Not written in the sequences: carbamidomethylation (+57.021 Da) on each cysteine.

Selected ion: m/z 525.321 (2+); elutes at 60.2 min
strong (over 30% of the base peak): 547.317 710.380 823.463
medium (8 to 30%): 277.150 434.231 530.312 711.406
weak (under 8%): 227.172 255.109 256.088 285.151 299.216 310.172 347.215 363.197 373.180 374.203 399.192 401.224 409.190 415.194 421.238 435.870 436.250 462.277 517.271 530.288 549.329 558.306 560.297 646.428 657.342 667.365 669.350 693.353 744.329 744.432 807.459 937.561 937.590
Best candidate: LLIYLATSR
Reliability: confident, 99%
Close rivals: -
Formula: C49H84N12O13 | Monoisotopic mass: 1048.6281 Da | Explained intensity: 66% | Protein match: Ig-like domain-containing protein (A0A8C2CH72)
Assigned peaks:
- b2, 227.172
- y3, 363.197
- y4, 434.231
- y5-NH3, 530.288
- y5, 547.317
- y6-NH3, 693.353
- y6, 710.380
- y7, 823.463

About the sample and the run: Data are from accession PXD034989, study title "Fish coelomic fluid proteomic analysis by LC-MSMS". Digest: trypsin. Acquired on timsTOF Pro.